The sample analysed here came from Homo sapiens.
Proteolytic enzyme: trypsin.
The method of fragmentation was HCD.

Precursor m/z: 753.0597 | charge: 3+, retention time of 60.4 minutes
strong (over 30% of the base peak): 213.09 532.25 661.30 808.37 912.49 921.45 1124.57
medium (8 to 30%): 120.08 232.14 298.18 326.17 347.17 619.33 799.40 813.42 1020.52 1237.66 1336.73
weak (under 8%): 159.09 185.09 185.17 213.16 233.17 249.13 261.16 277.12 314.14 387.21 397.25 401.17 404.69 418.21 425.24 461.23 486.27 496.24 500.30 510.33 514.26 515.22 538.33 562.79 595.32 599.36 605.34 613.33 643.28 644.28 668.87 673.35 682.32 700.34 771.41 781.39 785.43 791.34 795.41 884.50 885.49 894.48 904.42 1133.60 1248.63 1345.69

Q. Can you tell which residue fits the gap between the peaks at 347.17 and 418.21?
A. The spacing comes out at 71.04. That corresponds to alanine (A), residue mass 71.04.

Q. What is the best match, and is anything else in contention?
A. VPSESLWLPDIVLFENADGR [98%]

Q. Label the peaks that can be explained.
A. y2 +GR = 232.14; y3 +D = 347.17; y4 +A = 418.21; y5 +N = 532.25; y6 +E = 661.30; y7 +F = 808.37; y7++ = 404.69; y8 +L = 921.45; y8++ = 461.23; y9 +V = 1020.52; y10 +I = 1133.60; y11 +D = 1248.63; y12 +P = 1345.69; y12++ = 673.35; b6 = 613.33; b7 +W = 799.40; b8 +L = 912.49; b10 +PD = 1124.57; b11 +I = 1237.66; b12 +V = 1336.73; y6-H2O = 643.28; y6-NH3 = 644.28; y7-NH3 = 791.34; y8-NH3 = 904.42; b6-H2O = 595.32; b7-H2O = 781.39; b8-H2O = 894.48; a7 = 771.41; a8 = 884.50; int(PS) = 185.09; int(IV-CO) = 185.17; int(PD) = 213.09; int(IV) = 213.16; int(LF-CO) = 233.17; int(FE-CO) = 249.13; int(LF) = 261.16; int(FE) = 277.12; int(PSE) = 314.14; int(LPD) = 326.17; int(SLW) = 387.21; int(PSES) = 401.17; int(PDIV) = 425.24; int(PSESL) = 514.26; int(PDIVL) = 538.33; int(PSESLW) = 700.34; F immonium = 120.08; W immonium = 159.09

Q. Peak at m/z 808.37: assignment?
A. Ion y7 is the peak at m/z 808.37: the last 7 residues (FENADGR), charge 1+.

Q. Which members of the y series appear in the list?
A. y2, y3, y4, y5, y6, y7, y8, y9, y10, y11 and y12.